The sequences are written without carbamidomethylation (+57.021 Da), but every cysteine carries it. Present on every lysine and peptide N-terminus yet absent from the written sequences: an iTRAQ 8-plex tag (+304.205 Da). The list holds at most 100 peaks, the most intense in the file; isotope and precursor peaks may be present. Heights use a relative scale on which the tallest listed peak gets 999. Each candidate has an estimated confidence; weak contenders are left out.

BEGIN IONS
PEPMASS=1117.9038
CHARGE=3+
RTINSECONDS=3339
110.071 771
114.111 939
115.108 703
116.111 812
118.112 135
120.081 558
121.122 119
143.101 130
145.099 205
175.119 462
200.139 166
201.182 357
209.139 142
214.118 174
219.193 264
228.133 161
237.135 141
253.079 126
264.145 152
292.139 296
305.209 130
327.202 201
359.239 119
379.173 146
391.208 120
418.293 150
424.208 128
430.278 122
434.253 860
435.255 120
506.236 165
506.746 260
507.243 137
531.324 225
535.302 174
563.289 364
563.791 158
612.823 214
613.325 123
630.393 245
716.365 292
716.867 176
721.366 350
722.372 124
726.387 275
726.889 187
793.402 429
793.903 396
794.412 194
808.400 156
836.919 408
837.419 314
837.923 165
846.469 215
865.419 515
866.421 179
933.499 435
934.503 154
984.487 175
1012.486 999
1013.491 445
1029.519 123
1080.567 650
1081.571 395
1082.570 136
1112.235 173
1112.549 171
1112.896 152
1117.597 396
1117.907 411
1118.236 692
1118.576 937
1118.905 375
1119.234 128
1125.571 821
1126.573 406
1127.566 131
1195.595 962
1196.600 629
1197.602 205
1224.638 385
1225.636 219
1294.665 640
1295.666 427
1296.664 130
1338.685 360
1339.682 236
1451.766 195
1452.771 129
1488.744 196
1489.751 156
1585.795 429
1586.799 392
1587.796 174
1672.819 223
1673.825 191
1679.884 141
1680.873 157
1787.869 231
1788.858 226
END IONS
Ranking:
  ETGESGFLVNLIDSPGHVDFSSEVTAALR (99%)
Modifications: only the fixed ones | Mass error: -1.2 ppm | Share of listed intensity explained: 83% | Cleavages seen: 25 of 28 | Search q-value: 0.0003 | Measured neutral mass: 3350.690 Da | Residues whose order the peaks leave open: G3-E4, S22-E23, A27-L28
Marked peaks: y1 at 175.12; y3 at 359.24; y4 at 430.28; y5 at 531.32; y6 at 630.39; y8 at 846.47; y9 at 933.50; y10 at 1080.57; y11 at 1195.60; y12 at 1294.67; y13++ at 716.37; y14 at 1488.74; y15 at 1585.80; y15++ at 793.40; y16 at 1672.82; y16++ at 836.92; y17 at 1787.87; b1 at 434.25; b2 at 535.30; b4 at 721.37; b5 at 808.40; b6 at 865.42; b7 at 1012.49; b8 at 1125.57; b9 at 1224.64; b10 at 1338.69; b11 at 1451.77; b13 at 1679.88; b17++ at 1029.52; a6 at 837.42; a7 at 984.49; p+++ at 1117.91; int NL-CO at 200.14; int HV-CO at 209.14; int VN at 214.12; int NL at 228.13; int HV at 237.14; int PGH at 292.14; int LVN at 327.20; int SPGH at 379.17; int PGHV at 391.21; int PGHVD at 506.24; imm H at 110.07; reporter at 114.11; reporter at 115.11; reporter at 116.11; reporter at 118.11; reporter at 121.12; b1 13C at 435.26; y13++ 13C at 716.87; b4 13C at 722.37; y15++ 13C at 793.90; y15++ 13C2 at 794.41; b6 13C at 866.42; y9 13C at 934.50; b7 13C at 1013.49; y10 13C at 1081.57; y10 13C2 at 1082.57; p+++ 13C at 1118.24; p+++ 13C2 at 1118.58; p+++ 13C3 at 1118.91; b8 13C at 1126.57; y11 13C at 1196.60; y11 13C2 at 1197.60; b9 13C at 1225.64; y12 13C at 1295.67; y12 13C2 at 1296.66; b10 13C at 1339.68; b11 13C at 1452.77; y14 13C at 1489.75; y15 13C at 1586.80; y15 13C2 at 1587.80; y16 13C at 1673.83; b13 13C at 1680.87; y17 13C at 1788.86

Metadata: The sample is from Penaeus vannamei. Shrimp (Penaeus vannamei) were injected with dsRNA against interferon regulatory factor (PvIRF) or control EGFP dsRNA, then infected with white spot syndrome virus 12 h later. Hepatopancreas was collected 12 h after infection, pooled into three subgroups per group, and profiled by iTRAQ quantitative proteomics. The sample: material: hepatopancreas; treatment: white spot syndrome virus infection; time: 12 h post infection. The digest was prepared with trypsin. The measurements were made on Q Exactive HF.